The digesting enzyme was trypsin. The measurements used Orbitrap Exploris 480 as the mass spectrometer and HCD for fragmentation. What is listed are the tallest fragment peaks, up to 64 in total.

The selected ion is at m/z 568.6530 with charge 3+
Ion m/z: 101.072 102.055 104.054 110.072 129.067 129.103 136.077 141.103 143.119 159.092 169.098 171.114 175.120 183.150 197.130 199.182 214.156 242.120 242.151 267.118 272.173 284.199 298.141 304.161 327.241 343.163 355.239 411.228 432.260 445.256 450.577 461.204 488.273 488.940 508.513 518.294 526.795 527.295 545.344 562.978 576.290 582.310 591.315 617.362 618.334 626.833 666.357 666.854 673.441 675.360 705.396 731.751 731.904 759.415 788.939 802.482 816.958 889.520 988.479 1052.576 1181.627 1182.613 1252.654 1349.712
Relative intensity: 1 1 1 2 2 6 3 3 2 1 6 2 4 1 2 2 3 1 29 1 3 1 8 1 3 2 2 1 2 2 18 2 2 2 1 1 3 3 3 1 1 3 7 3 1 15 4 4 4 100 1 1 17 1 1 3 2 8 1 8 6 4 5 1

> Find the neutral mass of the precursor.
Applying (m/z − 1.00728) × 3 yields 1702.937 Da.

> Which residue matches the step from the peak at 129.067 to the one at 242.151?
Gap: 113.084 | Match: leucine or isoleucine (L/I) | Residue mass: 113.084

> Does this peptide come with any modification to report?
Nope.

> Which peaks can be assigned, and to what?
101.07  a2
102.06  E immonium
129.07  b2
136.08  Y immonium
141.10  internal PA-CO
143.12  internal GI-CO
169.10  internal PA
171.11  internal GI
175.12  y1
214.16  a3
242.15  b3
284.20  internal GIL
298.14  internal PAE
304.16  y2
327.24  a4
355.24  b4
411.23  internal LPAE
432.26  y3
445.26  y7²⁺
461.20  internal PAEY
488.27  y12³⁺
526.80  y8²⁺
527.30  y8²⁺ iso1
545.34  y4
562.98  parent-NH3³⁺
582.31  y9-H2O²⁺
591.32  y9²⁺
626.83  y10²⁺
666.36  y11-H2O²⁺
666.85  y11-NH3²⁺
673.44  y5
675.36  y11²⁺
731.90  y12²⁺
802.48  y6
816.96  y14²⁺
889.52  y7
1052.58  y8
1181.63  y9
1252.65  y10
1349.71  y11

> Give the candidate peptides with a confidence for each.
AGILPAEYSEKLKER (0.99)